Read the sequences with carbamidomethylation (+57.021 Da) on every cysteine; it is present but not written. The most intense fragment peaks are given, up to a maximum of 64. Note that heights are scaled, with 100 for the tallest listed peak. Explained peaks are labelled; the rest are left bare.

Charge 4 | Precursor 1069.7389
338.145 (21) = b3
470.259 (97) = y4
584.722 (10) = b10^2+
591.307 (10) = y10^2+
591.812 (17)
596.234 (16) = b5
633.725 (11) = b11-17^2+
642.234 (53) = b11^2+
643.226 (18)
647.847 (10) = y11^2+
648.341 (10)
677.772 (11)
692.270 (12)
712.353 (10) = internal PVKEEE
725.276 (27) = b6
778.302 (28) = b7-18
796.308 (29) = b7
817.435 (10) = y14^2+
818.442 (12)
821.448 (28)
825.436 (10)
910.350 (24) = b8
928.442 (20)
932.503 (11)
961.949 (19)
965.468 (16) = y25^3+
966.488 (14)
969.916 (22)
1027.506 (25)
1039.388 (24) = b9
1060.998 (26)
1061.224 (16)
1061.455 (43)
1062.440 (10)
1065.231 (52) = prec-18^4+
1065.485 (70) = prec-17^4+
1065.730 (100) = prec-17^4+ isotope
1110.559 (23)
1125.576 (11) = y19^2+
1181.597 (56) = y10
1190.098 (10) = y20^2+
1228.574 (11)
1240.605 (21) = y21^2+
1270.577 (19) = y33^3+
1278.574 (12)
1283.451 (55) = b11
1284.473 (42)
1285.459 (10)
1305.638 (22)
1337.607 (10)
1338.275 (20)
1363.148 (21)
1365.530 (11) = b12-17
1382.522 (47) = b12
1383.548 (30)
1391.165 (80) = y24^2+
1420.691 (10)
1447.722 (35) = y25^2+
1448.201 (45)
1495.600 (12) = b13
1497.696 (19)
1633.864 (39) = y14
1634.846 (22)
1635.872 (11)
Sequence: EHAEEEANEEDVLGDETEEEETKPIELPVKEEEPPEK, probability 99%
PTMs: none
Formula: C180H279N43O77
Precursor error: +0.6 ppm
Cleavages seen: 18 of 36
From protein: SAP domain-containing ribonucleoprotein (SARNP, P82979)
Location: 44-80
Organism: Homo sapiens

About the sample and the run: Taxon: Homo sapiens. The peptide ions were fragmented by HCD.